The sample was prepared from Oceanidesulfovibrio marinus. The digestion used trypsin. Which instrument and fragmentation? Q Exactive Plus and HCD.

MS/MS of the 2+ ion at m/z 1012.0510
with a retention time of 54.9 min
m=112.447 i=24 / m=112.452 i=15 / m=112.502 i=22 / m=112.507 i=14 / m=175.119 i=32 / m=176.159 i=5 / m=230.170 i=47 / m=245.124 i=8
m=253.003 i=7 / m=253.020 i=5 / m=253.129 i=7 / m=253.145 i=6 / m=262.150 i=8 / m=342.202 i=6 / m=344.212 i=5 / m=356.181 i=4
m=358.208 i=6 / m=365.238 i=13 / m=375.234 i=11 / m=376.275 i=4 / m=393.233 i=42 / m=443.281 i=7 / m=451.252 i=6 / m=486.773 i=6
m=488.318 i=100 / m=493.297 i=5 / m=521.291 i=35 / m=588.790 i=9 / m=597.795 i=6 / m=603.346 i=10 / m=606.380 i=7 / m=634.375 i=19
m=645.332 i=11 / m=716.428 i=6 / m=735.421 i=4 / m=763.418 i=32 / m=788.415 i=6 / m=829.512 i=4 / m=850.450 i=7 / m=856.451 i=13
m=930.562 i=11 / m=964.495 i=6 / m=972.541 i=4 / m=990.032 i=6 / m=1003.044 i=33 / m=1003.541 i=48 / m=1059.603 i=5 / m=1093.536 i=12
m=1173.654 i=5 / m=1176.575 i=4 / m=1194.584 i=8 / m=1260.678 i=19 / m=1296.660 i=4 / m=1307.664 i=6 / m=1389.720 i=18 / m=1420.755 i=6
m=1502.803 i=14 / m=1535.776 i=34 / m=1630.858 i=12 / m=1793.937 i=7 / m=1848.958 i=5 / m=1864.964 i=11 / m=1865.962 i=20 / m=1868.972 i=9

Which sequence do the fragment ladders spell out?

Converting the precursor at m/z 1012.0510 (2+) to neutral mass gives 2022.087 Da.

In the y series, reading runs from the C-terminus and begins at water plus a proton (19.018):
y1 175.119: +156.101 = R
y2 262.150: +87.031 = S
y3 375.234: +113.084 = L/I
y4 488.318: +113.084 = L/I
y5 603.346: +115.028 = D
y6 716.428: +113.082 = L/I
y7 829.512: +113.084 = L/I
y8 930.562: +101.050 = T
y9 1059.603: +129.041 = E
y10 1173.654: +114.051 = N
y11 1260.678: +87.024 = S
y12 1389.720: +129.042 = E
y13 1502.803: +113.083 = L/I
y14 1630.858: +128.055 = Q
Gap from the last y ion to MH+: 392.24 = Y with the terminal +229.16

b-ion series, N-terminus onward, starting at 1.007 (a proton):
b1 393.233: +392.226 = Y with the terminal +229.16
b2 521.291: +128.058 = Q
b3 634.375: +113.084 = L/I
b4 763.418: +129.043 = E
b5 850.450: +87.032 = S
b6 964.495: +114.045 = N
b7 1093.536: +129.041 = E
b8 1194.584: +101.048 = T
b9 1307.664: +113.080 = L/I
b10 1420.755: +113.091 = L/I
b11 1535.776: +115.021 = D

Matched peptide: (tmt)-YQLESNETLLDILSR. Calculated mass: 2022.084 Da. Note that the steps do not separate L from I.

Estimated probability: 99%
Marked peaks: 488.32 -> y4 | 1003.54 -> precursor-NH3^2 | 230.17 -> whole tag | 393.23 -> b1 | 521.29 -> b2 | 1535.78 -> b11 | 1003.04 -> precursor-H2O^2 | 175.12 -> y1 | 763.42 -> b4 | 1260.68 -> y11 | 634.38 -> b3 | 1389.72 -> y12 | 1502.80 -> y13 | 365.24 -> a1 | 1093.54 -> b7 | 1630.86 -> y14 | 930.56 -> y8 | 375.23 -> y3 | 603.35 -> y5 | 262.15 -> y2 | 245.12 -> y2-NH3 | 1194.58 -> b8 | 850.45 -> b5 | 606.38 -> a3 | 1307.66 -> b9 | 716.43 -> y6 | 342.20 -> int LLD | 964.50 -> b6 | 1420.76 -> b10 | 358.21 -> y3-NH3 | 493.30 -> a2 | 1173.65 -> y10 | 1059.60 -> y9 | 829.51 -> y7 | 735.42 -> a4 | 1176.58 -> b8-H2O